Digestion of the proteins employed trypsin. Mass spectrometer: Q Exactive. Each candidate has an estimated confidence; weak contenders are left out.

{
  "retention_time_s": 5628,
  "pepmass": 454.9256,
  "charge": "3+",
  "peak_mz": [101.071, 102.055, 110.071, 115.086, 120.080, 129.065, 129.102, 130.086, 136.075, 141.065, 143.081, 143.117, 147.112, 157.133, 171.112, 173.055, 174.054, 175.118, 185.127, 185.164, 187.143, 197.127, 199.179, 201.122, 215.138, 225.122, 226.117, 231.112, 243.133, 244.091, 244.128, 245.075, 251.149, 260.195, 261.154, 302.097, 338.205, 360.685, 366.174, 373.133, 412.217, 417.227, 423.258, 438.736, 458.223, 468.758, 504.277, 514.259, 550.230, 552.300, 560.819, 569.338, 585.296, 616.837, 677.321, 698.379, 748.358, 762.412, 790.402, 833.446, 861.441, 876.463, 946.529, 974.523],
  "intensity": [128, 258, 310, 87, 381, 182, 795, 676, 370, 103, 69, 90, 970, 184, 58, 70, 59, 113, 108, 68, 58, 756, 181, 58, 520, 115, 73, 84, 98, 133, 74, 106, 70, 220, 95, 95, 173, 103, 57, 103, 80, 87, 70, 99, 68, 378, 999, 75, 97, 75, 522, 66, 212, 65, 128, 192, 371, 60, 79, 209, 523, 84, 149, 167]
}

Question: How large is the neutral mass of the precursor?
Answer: 1361.755 Da. Working: subtract the proton mass 1.00728 from the m/z, then multiply by 3.

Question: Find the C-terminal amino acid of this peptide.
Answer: K, that is, lysine.

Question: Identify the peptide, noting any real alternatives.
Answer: ELLALRDEYLK, confident

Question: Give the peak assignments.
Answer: y1 = 147.112, y2 = 260.195, y3 = 423.258, y4 = 552.300, y6²⁺ = 412.217, y7²⁺ = 468.758, y8²⁺ = 504.277, y9²⁺ = 560.819, b2 = 243.133, y1-H2O = 129.102, y1-NH3 = 130.086, b2-H2O = 225.122, b3-H2O = 338.205, a1 = 102.055, a2 = 215.138, LA-CO internal = 157.133, LA internal = 185.127, DE internal = 245.075, LRDE internal = 514.259, immonium Y = 136.075

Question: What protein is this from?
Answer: Myotubularin (MTM1, A0A671WI66), residues 554 to 564.

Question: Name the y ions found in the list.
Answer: y1, y2, y3, y4, y6, y7, y8 and y9.